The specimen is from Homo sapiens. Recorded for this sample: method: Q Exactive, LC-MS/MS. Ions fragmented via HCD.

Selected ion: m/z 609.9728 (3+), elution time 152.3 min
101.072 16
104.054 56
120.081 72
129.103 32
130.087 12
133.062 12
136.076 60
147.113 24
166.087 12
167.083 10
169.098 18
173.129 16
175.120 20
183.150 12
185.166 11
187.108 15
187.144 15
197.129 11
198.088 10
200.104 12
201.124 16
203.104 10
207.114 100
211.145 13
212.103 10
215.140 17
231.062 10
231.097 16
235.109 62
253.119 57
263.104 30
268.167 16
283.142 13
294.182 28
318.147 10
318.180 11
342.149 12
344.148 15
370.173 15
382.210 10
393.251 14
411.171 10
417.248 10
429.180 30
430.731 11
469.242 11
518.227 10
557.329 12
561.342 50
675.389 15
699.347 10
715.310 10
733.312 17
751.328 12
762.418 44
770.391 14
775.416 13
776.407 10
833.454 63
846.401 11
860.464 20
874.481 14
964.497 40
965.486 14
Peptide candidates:
1. SFTEAQSLMASNPAVFK 0.99
Modified residues: none
Chemical formula: C81H126N20O26S
Matched intensity: 62%
Taxon: Homo sapiens
Ions assigned: 101.072 imm(Q), 104.054 imm(M), 120.081 imm(F), 129.103 y1-H2O+, 130.087 y1-NH3+, 147.113 y1+, 169.098 internal PA, 173.129 internal SL-CO, 197.129 y3++, 200.104 internal AQ, 201.124 internal SL, 203.104 internal TE-CO, 207.114 a2+, 212.103 internal NP, 231.097 internal TE, 235.109 b2+, 268.167 internal PAV, 283.142 internal NPA, 294.182 y2+, 318.147 b3-H2O+, 318.180 internal AVF, 370.173 internal ASNP, 382.210 internal NPAV, 393.251 y3+, 518.227 b5-H2O+, 561.342 y5+, 675.389 y6+, 733.312 b7-H2O+, 751.328 b7+, 762.418 y7+, 833.454 y8+, 846.401 b8-H2O+, 964.497 y9+